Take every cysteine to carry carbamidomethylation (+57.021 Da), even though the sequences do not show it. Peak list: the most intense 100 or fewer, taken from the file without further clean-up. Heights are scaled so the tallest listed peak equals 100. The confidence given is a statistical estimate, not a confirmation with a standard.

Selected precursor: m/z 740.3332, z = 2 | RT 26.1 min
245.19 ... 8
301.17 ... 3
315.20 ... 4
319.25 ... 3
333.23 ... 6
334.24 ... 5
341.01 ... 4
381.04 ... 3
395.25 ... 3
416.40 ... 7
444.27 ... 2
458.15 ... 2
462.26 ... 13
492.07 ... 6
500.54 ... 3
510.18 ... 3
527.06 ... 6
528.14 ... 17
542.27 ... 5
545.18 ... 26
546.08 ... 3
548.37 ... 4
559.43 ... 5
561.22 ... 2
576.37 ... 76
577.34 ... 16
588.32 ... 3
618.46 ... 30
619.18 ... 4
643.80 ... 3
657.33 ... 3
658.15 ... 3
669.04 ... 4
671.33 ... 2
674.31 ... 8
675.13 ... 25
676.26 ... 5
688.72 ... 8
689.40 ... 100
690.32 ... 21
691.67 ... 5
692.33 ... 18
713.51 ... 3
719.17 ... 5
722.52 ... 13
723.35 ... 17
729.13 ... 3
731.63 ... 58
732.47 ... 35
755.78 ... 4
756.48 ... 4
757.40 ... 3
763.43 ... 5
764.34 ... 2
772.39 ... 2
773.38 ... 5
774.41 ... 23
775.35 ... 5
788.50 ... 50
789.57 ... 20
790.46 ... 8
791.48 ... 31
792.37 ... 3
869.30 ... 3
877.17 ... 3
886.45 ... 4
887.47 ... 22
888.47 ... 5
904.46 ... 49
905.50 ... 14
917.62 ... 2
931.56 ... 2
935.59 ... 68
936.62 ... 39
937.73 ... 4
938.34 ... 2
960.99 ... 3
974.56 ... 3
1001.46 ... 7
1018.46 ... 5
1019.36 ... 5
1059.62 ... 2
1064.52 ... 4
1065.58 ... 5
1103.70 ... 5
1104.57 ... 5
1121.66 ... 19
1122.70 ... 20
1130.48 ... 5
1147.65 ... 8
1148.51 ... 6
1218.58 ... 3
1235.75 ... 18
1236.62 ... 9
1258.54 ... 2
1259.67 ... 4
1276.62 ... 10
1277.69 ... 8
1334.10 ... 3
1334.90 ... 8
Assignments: y3 +EGK at 333.23, y4 +E at 462.26, y5 +N at 576.37, y6 +L at 689.40, y7 +V at 788.50, y8 +F at 935.59, y9 +E at 1064.52, y10 +G at 1121.66, y11 +N at 1235.75, y11^2+ at 618.46, b2 +DE at 245.19, b5 +NGE at 545.18, b6 +F at 692.33, b7 +V at 791.48, b8 +L at 904.46, b9 +N at 1018.46, b10 +E at 1147.65, b11 +E at 1276.62, y4-H2O at 444.27, y6-H2O at 671.33, y8-H2O at 917.62, y10-H2O at 1103.70, b5-NH3 at 528.14, b6-H2O at 674.31, b7-H2O at 773.38, b7-NH3 at 774.41, b8-H2O at 886.45, b8-NH3 at 887.47, b9-NH3 at 1001.46, b10-NH3 at 1130.48, b11-H2O at 1258.54, b11-NH3 at 1259.67, a7 at 763.43, parent-H2O^2+ at 731.63, b5 M+1 at 546.08, y5 M+1 at 577.34, y6 M+1 at 690.32, b7-NH3 M+1 at 775.35, y7 M+1 at 789.57, b7 M+1 at 792.37, b8-NH3 M+1 at 888.47, b8 M+1 at 905.50, y8 M+1 at 936.62, b10 M+1 at 1148.51, y11 M+1 at 1236.62, b11 M+1 at 1277.69
Top candidate: DENGEFVLNEEGK
Chance of being right: 99%
Other possibilities: none
Modifications: none; Chemical formula: C62H94N16O26; Calculated mass: 1478.6525 Da; Bonds covered: 10 of 12; From protein: Bifunctional protein FolD (folD, A0AAC9QSF5); Protein positions: 237-249; Neutral mass: 1478.652 Da

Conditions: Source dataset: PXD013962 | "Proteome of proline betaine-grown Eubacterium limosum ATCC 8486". The sample material stems from Eubacterium limosum. Sample details: strain: ATCC 8486; material: cells; medium: defined medium with 50 mM proline betaine; treatment: growth substrate proline betaine. The digest was prepared with trypsin. The instrument was Orbitrap Fusion. Low-resolution MS/MS; allow 0.5 m/z on fragment masses.